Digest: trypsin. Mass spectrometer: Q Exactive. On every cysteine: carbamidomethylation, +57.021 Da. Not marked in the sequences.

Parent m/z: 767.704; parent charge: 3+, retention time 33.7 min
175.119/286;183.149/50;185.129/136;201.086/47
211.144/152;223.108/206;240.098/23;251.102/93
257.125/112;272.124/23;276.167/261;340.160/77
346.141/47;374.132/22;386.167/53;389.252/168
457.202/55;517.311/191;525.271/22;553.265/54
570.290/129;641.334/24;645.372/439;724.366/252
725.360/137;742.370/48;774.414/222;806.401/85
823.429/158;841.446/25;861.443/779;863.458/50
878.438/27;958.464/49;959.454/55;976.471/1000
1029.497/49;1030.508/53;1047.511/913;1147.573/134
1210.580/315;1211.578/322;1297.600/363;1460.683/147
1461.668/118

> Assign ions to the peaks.
y1+ +R = 175.12; y2+ +T = 276.17; y3+ +L = 389.25; y4+ +Q = 517.31; y5+ +Q = 645.37; y6+ +E = 774.41; y7+ +S = 861.44; y8+ +D = 976.47; y9+ +A = 1047.51; y10+ +Y = 1210.58; y11+ +S = 1297.60; y12+ +Y = 1460.68; b2+ +IA = 185.13; b6+ = 570.29; b7+ +A = 641.33; b8+ +T = 742.37; b9+ +V = 841.45; y8-H2O+ = 958.46; y8-NH3+ = 959.45; y9-H2O+ = 1029.50; b6-NH3+ = 553.27; b8-H2O+ = 724.37; b9-H2O+ = 823.43; internal-AE = 201.09; internal-YS-CO = 223.11; internal-YS = 251.10; internal-QQ = 257.13; internal-AEA = 272.12; internal-EQQ = 386.17; y9-H2O+ 13C = 1030.51; y10+ 13C = 1211.58

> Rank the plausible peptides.
IAEANAATVYSYADSEQQLTR
Match confidence: 0.99
Next best: nothing close

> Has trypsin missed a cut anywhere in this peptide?
Missed sites: 0.